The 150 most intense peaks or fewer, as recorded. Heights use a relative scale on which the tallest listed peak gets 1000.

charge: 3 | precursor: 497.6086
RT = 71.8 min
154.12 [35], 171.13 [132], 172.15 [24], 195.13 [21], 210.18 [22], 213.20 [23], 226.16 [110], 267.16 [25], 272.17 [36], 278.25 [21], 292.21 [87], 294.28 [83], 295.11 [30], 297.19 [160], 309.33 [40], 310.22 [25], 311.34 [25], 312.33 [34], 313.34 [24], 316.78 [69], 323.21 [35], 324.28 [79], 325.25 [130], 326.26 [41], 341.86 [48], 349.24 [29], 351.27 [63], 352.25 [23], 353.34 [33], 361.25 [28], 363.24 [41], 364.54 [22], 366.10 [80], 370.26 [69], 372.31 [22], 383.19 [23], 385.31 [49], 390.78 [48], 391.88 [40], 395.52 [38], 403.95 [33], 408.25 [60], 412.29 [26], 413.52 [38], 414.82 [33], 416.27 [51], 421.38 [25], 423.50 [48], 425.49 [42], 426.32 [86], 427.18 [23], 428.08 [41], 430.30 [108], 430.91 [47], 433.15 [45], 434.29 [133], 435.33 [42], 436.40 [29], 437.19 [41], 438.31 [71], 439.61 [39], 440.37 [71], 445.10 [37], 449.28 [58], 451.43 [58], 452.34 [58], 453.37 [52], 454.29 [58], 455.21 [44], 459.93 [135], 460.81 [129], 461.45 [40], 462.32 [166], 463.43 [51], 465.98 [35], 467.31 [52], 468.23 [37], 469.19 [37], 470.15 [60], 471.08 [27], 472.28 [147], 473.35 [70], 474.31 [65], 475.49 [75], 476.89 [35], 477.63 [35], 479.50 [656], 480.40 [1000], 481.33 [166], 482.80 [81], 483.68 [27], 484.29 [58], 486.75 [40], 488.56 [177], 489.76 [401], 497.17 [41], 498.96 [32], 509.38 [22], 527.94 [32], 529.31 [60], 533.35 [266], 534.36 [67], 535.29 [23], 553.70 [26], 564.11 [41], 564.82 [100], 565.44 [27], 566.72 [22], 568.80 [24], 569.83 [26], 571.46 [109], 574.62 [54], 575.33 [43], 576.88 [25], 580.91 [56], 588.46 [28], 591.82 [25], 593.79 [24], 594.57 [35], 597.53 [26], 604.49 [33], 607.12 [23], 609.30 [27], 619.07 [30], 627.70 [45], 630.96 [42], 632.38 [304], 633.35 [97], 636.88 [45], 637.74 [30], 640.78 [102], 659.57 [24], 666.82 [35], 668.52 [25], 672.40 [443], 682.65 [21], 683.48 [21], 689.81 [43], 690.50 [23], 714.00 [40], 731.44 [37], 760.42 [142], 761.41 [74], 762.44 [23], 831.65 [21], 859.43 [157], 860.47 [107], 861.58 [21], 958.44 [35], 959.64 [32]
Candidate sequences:
- FAELLGEVVVADTK [99%]
Modified residues: none | Explained intensity: 25% | Backbone bonds with an ion: 6 of 13 | Measured neutral mass: 1489.804 Da | Residues the ladder does not order: A2-E7, D12-K14
Assigned peaks:
- y3, 363.24
- b8(2+), 430.30
- y4, 434.29
- y4 M+1, 435.33
- b9(2+), 479.50
- y5, 533.35
- y5 M+1, 534.36
- b11(2+), 564.82
- y6, 632.38
- y6 M+1, 633.35
- y13(2+), 672.40
- y7, 731.44
- b7, 760.42
- b7 M+1, 761.41
- b8, 859.43

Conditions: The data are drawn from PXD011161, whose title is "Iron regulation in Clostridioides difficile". Sampled organism(s): Clostridioides difficile 050-P50-2011. Experimental condition: material: cells (cytoplasmic proteome); genotype: wild type; treatment: low iron; dose: 0.2 µM iron; time: exponential growth phase; medium: Clostridium difficile minimal medium (CDMM). The peptides result from digestion with trypsin. Acquired on LTQ Orbitrap Elite with CID. MS2 resolution: low (0.5 m/z tolerance).